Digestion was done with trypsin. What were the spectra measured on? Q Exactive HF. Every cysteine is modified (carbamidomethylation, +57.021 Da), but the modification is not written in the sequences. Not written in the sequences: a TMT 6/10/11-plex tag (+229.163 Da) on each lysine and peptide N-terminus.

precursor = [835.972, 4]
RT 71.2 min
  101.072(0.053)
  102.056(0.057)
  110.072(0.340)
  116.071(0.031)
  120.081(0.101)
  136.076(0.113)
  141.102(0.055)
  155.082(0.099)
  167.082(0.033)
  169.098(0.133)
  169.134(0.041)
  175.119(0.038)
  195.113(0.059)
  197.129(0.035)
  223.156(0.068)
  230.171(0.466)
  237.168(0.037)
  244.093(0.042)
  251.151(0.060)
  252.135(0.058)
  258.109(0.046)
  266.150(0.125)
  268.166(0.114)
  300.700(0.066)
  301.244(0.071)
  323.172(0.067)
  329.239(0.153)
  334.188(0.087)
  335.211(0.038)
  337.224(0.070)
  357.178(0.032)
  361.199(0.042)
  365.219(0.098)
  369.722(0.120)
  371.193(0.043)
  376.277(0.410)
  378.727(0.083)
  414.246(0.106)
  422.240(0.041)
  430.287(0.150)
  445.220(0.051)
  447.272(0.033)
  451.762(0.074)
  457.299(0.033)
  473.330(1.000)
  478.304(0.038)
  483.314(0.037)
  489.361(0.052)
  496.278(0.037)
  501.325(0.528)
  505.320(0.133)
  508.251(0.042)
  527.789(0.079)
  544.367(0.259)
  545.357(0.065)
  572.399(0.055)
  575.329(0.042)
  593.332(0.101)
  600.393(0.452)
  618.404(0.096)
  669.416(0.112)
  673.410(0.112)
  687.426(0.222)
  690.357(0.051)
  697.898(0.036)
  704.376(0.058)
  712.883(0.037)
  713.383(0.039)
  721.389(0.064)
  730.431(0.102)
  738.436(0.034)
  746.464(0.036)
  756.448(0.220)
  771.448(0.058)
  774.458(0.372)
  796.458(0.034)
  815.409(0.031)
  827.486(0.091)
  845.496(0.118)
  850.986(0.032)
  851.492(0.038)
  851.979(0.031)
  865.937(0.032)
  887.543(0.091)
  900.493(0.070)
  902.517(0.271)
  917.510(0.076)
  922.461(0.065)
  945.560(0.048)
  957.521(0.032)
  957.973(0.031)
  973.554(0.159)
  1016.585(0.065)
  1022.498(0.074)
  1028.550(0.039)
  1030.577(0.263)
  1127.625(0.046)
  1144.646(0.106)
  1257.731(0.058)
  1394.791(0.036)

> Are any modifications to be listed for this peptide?
The answer is no.

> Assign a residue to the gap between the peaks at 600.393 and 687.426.
That is a gap of 87.033, so it matches serine (S) (residue mass 87.032).

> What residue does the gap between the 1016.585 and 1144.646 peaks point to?
The distance between the peaks is 128.061, which fits the residue mass of glutamine (Q), 128.059.

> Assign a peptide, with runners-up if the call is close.
VTAVSSAGAGPPAVLDQPVHIQEITEAPK (prob. 99%)

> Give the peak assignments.
  101.072 imm. Q
  102.056 imm. E
  110.072 imm. H
  141.102 int(PA-CO)
  155.082 int(GP)
  169.098 int(PA)
  169.134 int(PV-CO)
  195.113 int(PP)
  197.129 int(PV)
  223.156 int(HI-CO)
  230.171 cleaved tag
  237.168 y2^2
  244.093 int(DQ)
  251.151 int(HI)
  252.135 int(GPP)
  258.109 int(QE)
  266.150 int(PPA)
  268.166 int(PAV)
  301.244 a1
  323.172 int(AGPP)
  329.239 b1
  334.188 int(PVH)
  357.178 int(LDQ)
  365.219 int(PPAV)
  371.193 int(IQE)
  376.277 y1
  378.727 y5-H2O^2
  430.287 b2
  447.272 int(PVHI)
  473.330 y2
  478.304 int(PPAVL)
  483.314 b3-H2O
  496.278 int(PAVLD)
  501.325 b3
  508.251 int(HIQE)
  544.367 y3
  572.399 a4
  575.329 int(PVHIQ)
  593.332 int(PPAVLD)
  600.393 b4
  669.416 b5-H2O
  673.410 y4
  687.426 b5
  697.898 y10^2
  704.376 int(PVHIQE)
  746.464 a6
  756.448 b6-H2O
  774.458 b6
  827.486 b7-H2O
  845.496 b7
  850.986 y13-H2O^2
  851.492 y13-H2O^2+i
  887.543 y6
  902.517 b8
  945.560 a9
  973.554 b9
  1016.585 y7
  1030.577 b10
  1127.625 b11
  1144.646 y8
  1257.731 y9
  1394.791 b14

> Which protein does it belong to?
Myosin-binding protein H (Mybph, P70402), residues 151 to 179.

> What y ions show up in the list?
y1, y2, y3, y4, y6, y7, y8, y9 and y10.

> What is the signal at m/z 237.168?
The peak at m/z 237.168 comes from y2^2, that is, the last 2 residues (PK), charge 2+.

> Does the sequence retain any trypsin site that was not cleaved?
No, none.